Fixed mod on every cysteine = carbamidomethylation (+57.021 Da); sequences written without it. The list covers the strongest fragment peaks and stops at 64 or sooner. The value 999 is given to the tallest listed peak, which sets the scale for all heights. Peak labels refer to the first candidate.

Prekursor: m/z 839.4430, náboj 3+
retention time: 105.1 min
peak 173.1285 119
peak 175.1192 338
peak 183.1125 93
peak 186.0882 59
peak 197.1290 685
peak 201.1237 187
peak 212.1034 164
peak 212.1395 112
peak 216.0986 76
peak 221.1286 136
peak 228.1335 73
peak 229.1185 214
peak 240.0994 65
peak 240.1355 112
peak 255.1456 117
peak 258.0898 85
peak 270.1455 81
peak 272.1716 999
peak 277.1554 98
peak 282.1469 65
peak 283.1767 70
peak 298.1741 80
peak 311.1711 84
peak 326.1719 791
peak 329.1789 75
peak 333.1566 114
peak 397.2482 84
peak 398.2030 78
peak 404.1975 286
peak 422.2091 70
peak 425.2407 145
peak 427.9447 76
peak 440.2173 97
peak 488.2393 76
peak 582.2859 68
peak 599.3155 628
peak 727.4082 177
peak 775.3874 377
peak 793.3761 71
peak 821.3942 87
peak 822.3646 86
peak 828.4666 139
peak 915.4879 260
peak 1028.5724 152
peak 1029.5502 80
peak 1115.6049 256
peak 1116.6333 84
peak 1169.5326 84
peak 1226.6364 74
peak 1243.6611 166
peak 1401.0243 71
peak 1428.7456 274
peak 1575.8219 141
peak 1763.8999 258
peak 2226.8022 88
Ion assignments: {"internal-TV-CO": 173.1285, "y1": 175.1192, "internal-TV-H2O": 183.1125, "internal-GQ": 186.0882, "b2": 197.1290, "internal-TV": 201.1237, "internal-QS": 216.0986, "internal-VAG": 228.1335, "internal-VE": 229.1185, "y2-NH3": 255.1456, "y2": 272.1716, "a3": 298.1741, "b3": 326.1719, "internal-FGQ": 333.1566, "a4": 397.2482, "b4": 425.2407, "y5-NH3": 582.2859, "y5": 599.3155, "y6": 727.4082, "y7": 828.4666, "y8": 915.4879, "y9": 1028.5724, "y10": 1115.6049, "y11-NH3": 1226.6364, "y11": 1243.6611, "y13": 1428.7456, "y14": 1575.8219, "y16": 1763.8999}
Assignment: PVEVAGTVSTFGQQSLSTKPTEPR
Est. probability: 99%
Modified residues: none
Molecular formula: C109H178N30O38
Monoisotopic mass: 2515.2918 Da
Intensity explained: 70%
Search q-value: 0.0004
Taxon: Chlamydomonas reinhardtii
Order not shown by the fragments: P1-V2, A5-V8, S9-T10, G12-Q13, P20-E22

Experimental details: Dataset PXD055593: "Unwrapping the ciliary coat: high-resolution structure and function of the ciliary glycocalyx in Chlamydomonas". The sample comes from Chlamydomonas reinhardtii. The study characterises the ciliary glycocalyx of Chlamydomonas reinhardtii, whose main component is the mucin-like glycoprotein FMG1B, using cryo-EM, cryo-ET and proteomics, and compares wild type with fmg1b and fmg1a-fmg1b mutants. The runs deposited here are in-source CID LC-MS/MS analyses of isolated cilia from the wild-type strain, used to identify N-glycosites of FMG1B. Conditions of this sample: strain: M32; genotype: wild type; material: isolated cilia. Peptides were generated by digestion with trypsin. Precursors were fragmented using HCD; instrument: Q Exactive HF.